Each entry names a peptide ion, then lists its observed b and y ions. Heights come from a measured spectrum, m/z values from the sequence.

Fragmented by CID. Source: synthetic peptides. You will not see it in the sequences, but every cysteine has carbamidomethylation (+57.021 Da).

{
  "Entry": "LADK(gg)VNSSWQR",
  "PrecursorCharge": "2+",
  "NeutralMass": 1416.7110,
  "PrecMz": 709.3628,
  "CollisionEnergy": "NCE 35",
  "peak_mz": [300.155, 303.178, 332.164, 438.720, 489.257, 542.293, 558.278, 559.789, 576.289, 617.302, 622.307, 641.362, 652.821, 663.321, 755.405, 777.364, 842.437, 876.432, 929.469, 1115.548, 1118.570, 1233.597, 1243.607],
  "h": [2, 12, 1, 4, 22, 22, 1, 36, 33, 69, 2, 61, 28, 44, 15, 100, 14, 51, 8, 11, 5, 4, 12],
  "ion": ["b3", "y2", "y5++", "y7++", "y3", "b4", "b9++", "y8++", "y4", "y9++", "b10++", "b5", "y10++", "y5", "b6", "y6", "b7", "y7", "b8", "b9", "y8", "y9", "b10"]
}

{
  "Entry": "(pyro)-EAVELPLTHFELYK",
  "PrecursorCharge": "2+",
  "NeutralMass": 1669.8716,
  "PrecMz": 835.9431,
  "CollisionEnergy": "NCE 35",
  "peak_mz": [282.145, 310.176, 411.187, 423.260, 524.271, 525.785, 552.303, 574.311, 621.324, 630.853, 695.374, 699.371, 744.909, 937.478, 972.515, 1050.562, 1119.583, 1147.615, 1248.626, 1260.699, 1361.710, 1524.773],
  "h": [7, 2, 15, 3, 4, 1, 3, 24, 2, 22, 4, 6, 3, 13, 2, 5, 2, 100, 5, 5, 7, 5],
  "ion": ["b3", "y2", "b4", "y3", "b5", "y8++", "y4", "y9++", "b6", "y10++", "y11++", "y5", "y12++", "y7", "b9", "y8", "b10", "y9", "b11", "y10", "b12", "b13"]
}

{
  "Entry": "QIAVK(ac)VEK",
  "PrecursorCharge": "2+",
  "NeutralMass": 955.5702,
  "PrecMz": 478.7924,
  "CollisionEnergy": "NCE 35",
  "peak_mz": [147.113, 242.150, 276.155, 313.187, 322.703, 358.221, 375.224, 412.255, 545.329, 644.398, 715.435, 810.472],
  "h": [2, 6, 7, 2, 4, 19, 16, 3, 100, 13, 29, 2],
  "ion": ["y1", "b2", "y2", "b3", "y5++", "y6++", "y3", "b4", "y4", "y5", "y6", "b7"]
}

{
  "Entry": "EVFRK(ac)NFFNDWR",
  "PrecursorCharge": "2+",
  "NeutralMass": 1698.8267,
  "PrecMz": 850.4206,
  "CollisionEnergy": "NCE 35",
  "peak_mz": [361.198, 532.288, 590.268, 662.831, 702.393, 737.337, 785.899, 816.436, 884.405, 963.505, 998.448, 1110.573, 1168.553, 1224.616, 1339.643, 1525.722],
  "h": [56, 1, 2, 1, 1, 2, 8, 1, 2, 2, 3, 3, 3, 1, 100, 2],
  "ion": ["y2", "b4", "y4", "y9++", "b5", "y5", "y11++", "b6", "y6", "b7", "y7", "b8", "y8", "b9", "b10", "b11"]
}

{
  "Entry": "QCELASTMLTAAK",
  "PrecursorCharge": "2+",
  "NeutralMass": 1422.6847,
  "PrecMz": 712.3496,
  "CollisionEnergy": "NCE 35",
  "peak_mz": [289.096, 390.235, 418.139, 503.319, 531.223, 602.260, 634.359, 648.320, 735.407, 822.439, 893.476, 1006.560, 1135.512],
  "h": [11, 19, 7, 15, 7, 7, 15, 7, 30, 100, 78, 22, 22],
  "ion": ["b2", "y4", "b3", "y5", "b4", "b5", "y6", "y12++", "y7", "y8", "y9", "y10", "b10"]
}